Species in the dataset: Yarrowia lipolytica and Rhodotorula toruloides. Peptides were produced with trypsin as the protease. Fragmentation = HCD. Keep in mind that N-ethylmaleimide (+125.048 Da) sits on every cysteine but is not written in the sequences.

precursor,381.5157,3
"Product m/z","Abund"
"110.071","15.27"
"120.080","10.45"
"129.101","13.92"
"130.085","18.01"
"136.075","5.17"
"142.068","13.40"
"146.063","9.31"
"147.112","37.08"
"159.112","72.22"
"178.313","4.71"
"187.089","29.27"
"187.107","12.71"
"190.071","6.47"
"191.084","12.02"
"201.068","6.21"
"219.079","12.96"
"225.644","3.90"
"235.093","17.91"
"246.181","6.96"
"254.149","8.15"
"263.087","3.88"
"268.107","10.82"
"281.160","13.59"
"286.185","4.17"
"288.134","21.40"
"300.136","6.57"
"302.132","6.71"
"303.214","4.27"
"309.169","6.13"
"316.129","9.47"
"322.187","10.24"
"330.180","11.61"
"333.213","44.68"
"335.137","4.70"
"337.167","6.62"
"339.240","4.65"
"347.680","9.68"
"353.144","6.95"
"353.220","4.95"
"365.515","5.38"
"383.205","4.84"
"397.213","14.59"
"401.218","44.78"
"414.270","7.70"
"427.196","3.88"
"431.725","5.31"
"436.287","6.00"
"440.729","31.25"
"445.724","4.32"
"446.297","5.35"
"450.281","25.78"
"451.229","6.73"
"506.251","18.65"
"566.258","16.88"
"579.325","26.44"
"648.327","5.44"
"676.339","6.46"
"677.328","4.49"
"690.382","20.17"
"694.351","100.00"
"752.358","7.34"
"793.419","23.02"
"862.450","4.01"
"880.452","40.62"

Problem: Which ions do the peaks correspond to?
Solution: 147.112 y1 +K; 303.214 y2 +R; 450.281 y3 +F; 225.644 y3(2+); 579.325 y4 +E; 694.351 y5 +D; 347.680 y5(2+); 793.419 y6 +V; 397.213 y6(2+); 880.452 y7 +S; 440.729 y7(2+); 506.251 y8(2+) +M; 263.087 b2 +MM; 129.101 y1-18; 130.085 y1-17; 286.185 y2-17; 281.160 y4-18(2+); 676.339 y5-18; 677.328 y5-17; 431.725 y7-18(2+); 235.093 a2; 159.112 internal-SV-28; 187.107 internal-SV; 191.084 internal-MS-28; 201.068 internal-MS-18; 219.079 internal-MS; 302.132 internal-SVD; 120.080 imm. F

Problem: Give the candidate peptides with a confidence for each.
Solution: MMSVDEFRK (99%)

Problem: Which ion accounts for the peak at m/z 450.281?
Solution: At m/z 450.281: y3, corresponding to the last 3 residues (FRK), charge 1+.

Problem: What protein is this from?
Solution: Putative N6-adenine methyltransferase-domain containing protein (FGENESH: predicted gene_10.313, A0A0K3CMB5, Rhodotorula toruloides), residues 71 to 79.

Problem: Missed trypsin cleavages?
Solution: 1 missed, following R8.

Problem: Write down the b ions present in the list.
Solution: b2.